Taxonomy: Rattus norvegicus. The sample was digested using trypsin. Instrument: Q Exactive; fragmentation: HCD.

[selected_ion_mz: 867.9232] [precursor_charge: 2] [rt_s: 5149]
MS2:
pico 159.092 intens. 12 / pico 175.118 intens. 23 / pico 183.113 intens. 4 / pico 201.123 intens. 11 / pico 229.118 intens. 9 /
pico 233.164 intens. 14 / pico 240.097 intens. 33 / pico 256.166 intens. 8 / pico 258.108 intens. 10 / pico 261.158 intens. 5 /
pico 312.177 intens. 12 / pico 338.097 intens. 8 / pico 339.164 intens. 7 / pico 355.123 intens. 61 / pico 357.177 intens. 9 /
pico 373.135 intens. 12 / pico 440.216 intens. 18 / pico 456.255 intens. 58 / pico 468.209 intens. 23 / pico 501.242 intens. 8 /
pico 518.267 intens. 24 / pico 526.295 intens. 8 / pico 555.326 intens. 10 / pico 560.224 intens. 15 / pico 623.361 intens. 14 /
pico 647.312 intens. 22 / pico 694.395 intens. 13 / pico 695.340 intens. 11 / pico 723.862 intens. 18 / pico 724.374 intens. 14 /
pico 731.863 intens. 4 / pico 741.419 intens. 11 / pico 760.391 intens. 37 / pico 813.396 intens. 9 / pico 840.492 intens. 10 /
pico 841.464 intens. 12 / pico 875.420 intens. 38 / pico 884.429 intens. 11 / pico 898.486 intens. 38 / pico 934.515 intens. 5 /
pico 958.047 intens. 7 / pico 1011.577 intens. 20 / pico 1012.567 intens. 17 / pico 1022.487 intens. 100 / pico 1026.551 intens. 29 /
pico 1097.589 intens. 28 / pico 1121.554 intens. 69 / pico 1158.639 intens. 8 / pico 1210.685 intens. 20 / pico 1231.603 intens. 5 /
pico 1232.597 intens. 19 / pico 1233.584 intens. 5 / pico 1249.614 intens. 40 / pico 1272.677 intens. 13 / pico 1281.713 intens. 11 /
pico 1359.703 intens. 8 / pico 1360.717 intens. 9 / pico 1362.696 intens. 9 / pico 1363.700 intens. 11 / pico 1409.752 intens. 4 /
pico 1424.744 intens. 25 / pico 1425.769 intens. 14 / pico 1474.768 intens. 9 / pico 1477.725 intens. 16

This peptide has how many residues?
A total of 14 residues.

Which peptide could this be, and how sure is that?
EQDLQVFDLETQNR, 0.90

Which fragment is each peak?
y1 at 175.118, DL-CO internal at 201.123, DL internal at 229.118, b2-H2O at 240.097, b2 at 258.108, b3-H2O at 355.123, QDL internal at 357.177, b3 at 373.135, b4-H2O at 468.209, y4-NH3 at 501.242, y4 at 518.267, y5 at 647.312, b6-H2O at 695.340, y6 at 760.391, y7 at 875.420, y8 at 1022.487, y9 at 1121.554, y10-H2O at 1231.603, y10-NH3 at 1232.597, y10 at 1249.614, y11 at 1362.696, y11 isotope at 1363.700, y12 at 1477.725

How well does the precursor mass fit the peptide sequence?
Error +5.6 ppm vs. calculated m/z 867.9183.

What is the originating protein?
Zinc finger protein 655 (Zfp655, A0A8I5ZQZ7), residues 130 to 143.

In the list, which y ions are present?
y1, y4, y5, y6, y7, y8, y9, y10, y11 and y12.

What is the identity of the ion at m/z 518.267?
Ion y4 is the peak at m/z 518.267: the last 4 residues (TQNR), charge 1+.